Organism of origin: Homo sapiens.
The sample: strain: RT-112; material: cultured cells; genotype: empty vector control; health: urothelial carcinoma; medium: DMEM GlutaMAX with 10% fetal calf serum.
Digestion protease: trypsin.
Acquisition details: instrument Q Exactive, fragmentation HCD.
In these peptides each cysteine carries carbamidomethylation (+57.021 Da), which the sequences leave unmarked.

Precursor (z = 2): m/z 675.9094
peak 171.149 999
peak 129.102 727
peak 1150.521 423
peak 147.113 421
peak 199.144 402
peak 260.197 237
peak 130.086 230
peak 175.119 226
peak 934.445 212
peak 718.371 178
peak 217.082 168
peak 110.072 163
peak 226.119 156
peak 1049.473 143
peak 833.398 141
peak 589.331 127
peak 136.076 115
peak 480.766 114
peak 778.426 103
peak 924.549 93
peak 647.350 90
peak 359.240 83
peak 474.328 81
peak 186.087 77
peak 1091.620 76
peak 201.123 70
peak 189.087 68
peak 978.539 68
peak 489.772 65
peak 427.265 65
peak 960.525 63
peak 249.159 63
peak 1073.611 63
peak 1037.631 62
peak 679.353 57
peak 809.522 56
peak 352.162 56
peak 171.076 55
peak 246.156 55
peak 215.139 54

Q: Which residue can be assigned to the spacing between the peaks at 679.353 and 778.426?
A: The residue matching the gap of 99.073 is valine (V), residue mass 99.068.

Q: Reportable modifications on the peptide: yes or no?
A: No, nothing to report.

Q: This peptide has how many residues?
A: The peptide is 12 residues long.

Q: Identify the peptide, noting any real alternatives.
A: ANKLDHVVTIIK, 0.99

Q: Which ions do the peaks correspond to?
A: 147.113 [y_1]; 260.197 [y_2]; 474.328 [y_4]; 809.522 [y_7]; 924.549 [y_8]; 1037.631 [y_9]; 186.087 [b_2]; 427.265 [b_4]; 679.353 [b_6]; 778.426 [b_7]; 978.539 [b_9]; 489.772 [b_9^2+]; 1091.620 [b_10]; 129.102 [y_1-H2O]; 130.086 [y_1-NH3]; 960.525 [b_9-H2O]; 480.766 [b_9-H2O^2+]; 1073.611 [b_10-H2O]; 352.162 [internal-DHV]; 110.072 [Imm-H]
Likely interfering peptide: VVTDTDETELAR [z=2] - 175.119 [y_1]; 199.144 [b_2]; 246.156 [y_2]; 359.240 [y_3]; 589.331 [y_5]; 718.371 [y_6]; 833.398 [y_7]; 934.445 [y_8]; 1049.473 [y_9]; 1150.521 [y_10]